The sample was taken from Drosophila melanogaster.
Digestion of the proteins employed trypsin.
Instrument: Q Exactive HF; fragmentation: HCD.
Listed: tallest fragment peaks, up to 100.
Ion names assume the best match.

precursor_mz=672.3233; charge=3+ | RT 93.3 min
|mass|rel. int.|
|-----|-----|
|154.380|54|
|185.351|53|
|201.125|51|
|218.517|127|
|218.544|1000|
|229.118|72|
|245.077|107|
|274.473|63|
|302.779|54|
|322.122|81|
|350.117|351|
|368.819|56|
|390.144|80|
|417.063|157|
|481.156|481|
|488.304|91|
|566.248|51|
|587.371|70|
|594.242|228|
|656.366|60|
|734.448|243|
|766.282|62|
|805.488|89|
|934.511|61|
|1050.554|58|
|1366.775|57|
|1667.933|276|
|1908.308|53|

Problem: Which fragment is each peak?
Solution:
  488.304 y_4
  587.371 y_5 +V
  734.448 y_6 +F
  805.488 y_7 +A
  934.511 y_8 +E
  350.117 b_2 +(+26.02)-YC(+57.02)
  481.156 b_3 +M
  594.242 b_4 +I
  766.282 b_6 +GD
  322.122 a_2
  566.248 a_4
  229.118 int. LD
  245.077 int. DE

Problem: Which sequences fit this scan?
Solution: (+26.02)-YC(+57.02)MIGDSLDEAFVDLIK (0.90)

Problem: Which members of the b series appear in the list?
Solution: b2, b3, b4 and b6.

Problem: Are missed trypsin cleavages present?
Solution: No missed cleavages.

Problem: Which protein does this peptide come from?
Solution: Tropomyosin-1, isoforms 33/34 (Tm1, P49455), residues 267 to 283.